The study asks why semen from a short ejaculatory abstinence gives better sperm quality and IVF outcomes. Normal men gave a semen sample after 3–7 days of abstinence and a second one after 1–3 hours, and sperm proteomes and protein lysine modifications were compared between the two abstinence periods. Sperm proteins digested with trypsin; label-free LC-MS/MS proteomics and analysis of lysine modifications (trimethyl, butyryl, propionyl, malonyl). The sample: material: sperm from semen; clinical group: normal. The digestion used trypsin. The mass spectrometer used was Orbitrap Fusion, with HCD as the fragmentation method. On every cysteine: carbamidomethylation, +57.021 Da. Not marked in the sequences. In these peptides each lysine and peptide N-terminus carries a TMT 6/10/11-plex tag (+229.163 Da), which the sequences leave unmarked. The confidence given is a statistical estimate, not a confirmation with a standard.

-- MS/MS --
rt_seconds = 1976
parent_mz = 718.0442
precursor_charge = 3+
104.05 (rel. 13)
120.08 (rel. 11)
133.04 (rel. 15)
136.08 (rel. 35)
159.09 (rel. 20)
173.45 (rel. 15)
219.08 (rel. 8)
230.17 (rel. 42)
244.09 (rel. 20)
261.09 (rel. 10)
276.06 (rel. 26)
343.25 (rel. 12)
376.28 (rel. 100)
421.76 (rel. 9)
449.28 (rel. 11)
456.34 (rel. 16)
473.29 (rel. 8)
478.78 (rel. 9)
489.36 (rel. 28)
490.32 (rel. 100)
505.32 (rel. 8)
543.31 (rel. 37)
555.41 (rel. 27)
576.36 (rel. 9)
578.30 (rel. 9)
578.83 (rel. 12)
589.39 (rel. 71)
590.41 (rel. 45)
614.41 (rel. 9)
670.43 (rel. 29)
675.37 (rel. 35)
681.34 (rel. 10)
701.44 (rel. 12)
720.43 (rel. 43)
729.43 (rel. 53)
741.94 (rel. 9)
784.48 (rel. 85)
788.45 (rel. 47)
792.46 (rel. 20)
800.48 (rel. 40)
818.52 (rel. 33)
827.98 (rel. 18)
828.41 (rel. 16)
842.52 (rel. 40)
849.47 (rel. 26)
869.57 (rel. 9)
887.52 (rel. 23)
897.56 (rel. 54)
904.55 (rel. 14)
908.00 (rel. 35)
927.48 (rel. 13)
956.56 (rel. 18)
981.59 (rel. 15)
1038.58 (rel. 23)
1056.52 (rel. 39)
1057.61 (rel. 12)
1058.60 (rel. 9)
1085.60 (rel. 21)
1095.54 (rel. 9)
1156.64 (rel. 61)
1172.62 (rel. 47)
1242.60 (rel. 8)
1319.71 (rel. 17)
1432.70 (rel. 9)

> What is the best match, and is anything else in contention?
ILVDNLCDMEMVNK 99%

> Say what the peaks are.
y2 = 490.32; y1 = 376.28; b5 = 784.48; y3 = 589.39; b6 = 897.56; b8 = 1172.62; y4 = 720.43; intact tag = 230.17; b4 = 670.43; b3 = 555.41; y5 = 849.47; b2 = 456.34; C(cam) immonium = 133.04; M immonium = 104.05; b1 = 343.25; b10 = 1432.70; y7 = 1095.54; a6 = 869.57; y2-NH3 = 473.29

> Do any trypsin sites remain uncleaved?
Zero.

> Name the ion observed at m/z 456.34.
The ion at m/z 456.34 is b2, corresponding to the first 2 residues (IL), charge 1+.

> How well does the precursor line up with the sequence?
Taking 718.0454 as the calculated m/z, the error equals -1.7 ppm.